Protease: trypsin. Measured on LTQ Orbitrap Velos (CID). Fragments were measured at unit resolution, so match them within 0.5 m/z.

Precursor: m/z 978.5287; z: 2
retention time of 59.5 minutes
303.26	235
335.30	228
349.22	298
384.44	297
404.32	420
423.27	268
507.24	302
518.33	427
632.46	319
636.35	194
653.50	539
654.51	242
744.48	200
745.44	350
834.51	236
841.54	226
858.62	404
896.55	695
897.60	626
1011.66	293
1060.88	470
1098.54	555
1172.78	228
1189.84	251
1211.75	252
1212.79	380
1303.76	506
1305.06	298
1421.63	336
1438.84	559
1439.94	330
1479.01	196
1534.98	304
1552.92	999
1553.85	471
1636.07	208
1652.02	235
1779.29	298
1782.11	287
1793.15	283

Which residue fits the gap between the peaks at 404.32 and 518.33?
Spacing 114.01 -> asparagine (N), residue mass 114.04.

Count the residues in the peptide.
The peptide is 14 residues long.

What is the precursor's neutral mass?
1955.043 Da; that is (m/z − 1.00728) times 2.

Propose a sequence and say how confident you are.
  [iTRAQ8plex]-VNNLISDQDFFALR 0.99

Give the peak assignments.
y5 653.50; y7 896.55; y8 1011.66; y9 1098.54; y10 1211.75; y12 1438.84; y13 1552.92; b1 404.32; b2 518.33; b3 632.46; b4 745.44; b5 858.62; b7 1060.88; b9 1303.76; b13 1782.11; y5-NH3 636.35; b5-NH3 841.54; b12-NH3 1652.02; y5+i 654.51; y12+i 1439.94; y13+i 1553.85